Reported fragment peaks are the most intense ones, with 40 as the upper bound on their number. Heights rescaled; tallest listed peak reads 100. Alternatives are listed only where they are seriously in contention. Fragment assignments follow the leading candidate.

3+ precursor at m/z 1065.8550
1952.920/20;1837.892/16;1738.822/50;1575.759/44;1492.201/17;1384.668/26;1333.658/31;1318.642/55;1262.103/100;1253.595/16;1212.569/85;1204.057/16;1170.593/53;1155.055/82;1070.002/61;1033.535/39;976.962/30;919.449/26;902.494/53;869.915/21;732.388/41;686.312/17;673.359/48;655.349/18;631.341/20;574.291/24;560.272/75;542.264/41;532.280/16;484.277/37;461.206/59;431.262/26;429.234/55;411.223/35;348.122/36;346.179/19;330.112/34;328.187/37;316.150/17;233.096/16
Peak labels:
y4	431.262
y6	631.341
y7	732.388
y9	902.494
y10	1033.535
y11	1170.593
y12	1333.658
y14	1575.759
y15	1738.822
y15++	869.915
y16	1837.892
y16++	919.449
y17	1952.920
y17++	976.962
y18++	1070.002
y20++	1155.055
y21++	1212.569
y22++	1262.103
y26++	1492.201
b3	328.187
b4	429.234
b5	560.272
b6	673.359
y21-NH3++	1204.057
y22-NH3++	1253.595
b4-H2O	411.223
b5-H2O	542.264
b6-H2O	655.349
a5	532.280
internal TM	233.096
internal VDT	316.150
internal DTM-H2O	330.112
internal TMI	346.179
internal DTM	348.122
internal DTMI	461.206
Sequence: LVDTMIVDGLWDVYNQYHMGITAENVAK
Reliability: 0.50
Other possibilities: LVDTMLVDGLWDVYNQYHMGITAENVAK (0.50)
Measured neutral mass: 3194.543 Da

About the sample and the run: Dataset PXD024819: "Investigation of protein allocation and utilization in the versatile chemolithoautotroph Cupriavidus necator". Derived from Cupriavidus necator H16. The study asks how the chemolithoautotroph Cupriavidus necator H16 allocates its proteome across growth conditions. Cells were grown in chemostats limited by fructose, formate, succinate or ammonium, with the dilution (growth) rate raised stepwise from 0.05 to 0.25 per hour. Steady-state proteomes were quantified label-free and used to constrain a resource balance analysis model. Conditions of this sample: strain: H16 (DSM 428); genome: GCA_000009285.2; material: whole cells; setting: chemostat steady state; medium: minimal medium, ammonium limitation (fructose carbon source); dilution rate: 0.25 per hour. Proteins were cut into peptides with trypsin. MS/MS on Q Exactive HF, fragmentation by HCD.